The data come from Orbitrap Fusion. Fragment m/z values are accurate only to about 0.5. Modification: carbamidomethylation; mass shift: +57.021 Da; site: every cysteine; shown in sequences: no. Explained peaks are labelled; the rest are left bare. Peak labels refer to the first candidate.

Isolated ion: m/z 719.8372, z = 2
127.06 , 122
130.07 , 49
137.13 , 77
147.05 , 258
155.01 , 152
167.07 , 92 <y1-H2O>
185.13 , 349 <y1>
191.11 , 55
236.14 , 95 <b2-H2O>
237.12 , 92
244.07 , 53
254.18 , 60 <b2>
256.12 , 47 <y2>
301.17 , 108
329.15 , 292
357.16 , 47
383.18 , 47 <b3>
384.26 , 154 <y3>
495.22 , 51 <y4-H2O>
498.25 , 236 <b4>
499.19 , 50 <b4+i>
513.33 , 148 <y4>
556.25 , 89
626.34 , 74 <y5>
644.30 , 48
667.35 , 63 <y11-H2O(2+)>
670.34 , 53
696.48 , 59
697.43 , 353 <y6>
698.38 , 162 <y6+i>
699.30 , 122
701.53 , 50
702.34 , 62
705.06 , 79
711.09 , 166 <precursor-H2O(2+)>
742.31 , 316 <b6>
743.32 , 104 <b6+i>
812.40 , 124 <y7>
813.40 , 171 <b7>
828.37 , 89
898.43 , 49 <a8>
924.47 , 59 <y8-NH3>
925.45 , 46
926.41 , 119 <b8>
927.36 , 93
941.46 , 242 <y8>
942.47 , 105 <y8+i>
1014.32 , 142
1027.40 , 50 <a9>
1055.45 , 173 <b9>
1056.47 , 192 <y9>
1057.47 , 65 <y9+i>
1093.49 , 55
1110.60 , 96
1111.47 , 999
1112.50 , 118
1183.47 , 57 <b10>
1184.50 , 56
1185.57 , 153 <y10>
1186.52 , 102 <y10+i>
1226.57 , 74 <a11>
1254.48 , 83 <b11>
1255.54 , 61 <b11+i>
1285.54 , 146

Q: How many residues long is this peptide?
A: Peptide length = 12 residues.

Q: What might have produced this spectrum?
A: SR[+10.0083]EDEDALEQAR[+10.0083]
Probability correct: 0.99